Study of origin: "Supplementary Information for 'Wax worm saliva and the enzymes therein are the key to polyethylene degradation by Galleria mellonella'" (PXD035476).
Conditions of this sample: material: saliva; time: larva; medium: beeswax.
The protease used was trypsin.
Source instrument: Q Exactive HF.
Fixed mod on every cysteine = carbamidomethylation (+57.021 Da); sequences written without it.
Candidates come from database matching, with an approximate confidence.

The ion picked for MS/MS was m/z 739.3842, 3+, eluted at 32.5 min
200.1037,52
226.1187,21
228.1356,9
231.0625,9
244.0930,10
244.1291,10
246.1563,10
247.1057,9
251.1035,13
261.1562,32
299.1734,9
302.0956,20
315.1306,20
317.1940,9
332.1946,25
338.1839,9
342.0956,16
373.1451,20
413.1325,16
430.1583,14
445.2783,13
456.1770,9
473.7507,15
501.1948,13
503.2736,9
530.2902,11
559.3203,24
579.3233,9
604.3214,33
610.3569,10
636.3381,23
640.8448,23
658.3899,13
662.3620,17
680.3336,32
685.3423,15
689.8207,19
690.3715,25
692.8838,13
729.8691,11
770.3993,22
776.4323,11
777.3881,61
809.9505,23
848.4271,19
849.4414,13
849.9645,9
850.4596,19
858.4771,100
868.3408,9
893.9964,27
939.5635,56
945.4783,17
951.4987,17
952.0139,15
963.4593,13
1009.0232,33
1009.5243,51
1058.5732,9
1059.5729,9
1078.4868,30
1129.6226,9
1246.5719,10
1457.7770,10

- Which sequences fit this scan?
  AQDDAPPPRVDDPALVNIANK
Estimated probability: 99%

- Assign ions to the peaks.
  - 200.1037: b2
- 244.1291: y2-NH3
- 261.1562: y2
- 299.1734: NIA internal
- 315.1306: b3
- 332.1946: y3
- 413.1325: b4-NH3
- 430.1583: b4
- 445.2783: y4
- 501.1948: b5
- 559.3203: y5
- 658.3899: y6
- 662.3620: PPPRVD internal
- 680.3336: PPRVDD internal
- 809.9505: y15++
- 849.9645: y16-NH3++
- 858.4771: y16++
- 893.9964: y17++
- 939.5635: y9
- 1009.0232: y19++
- 1009.5243: y19++ isotope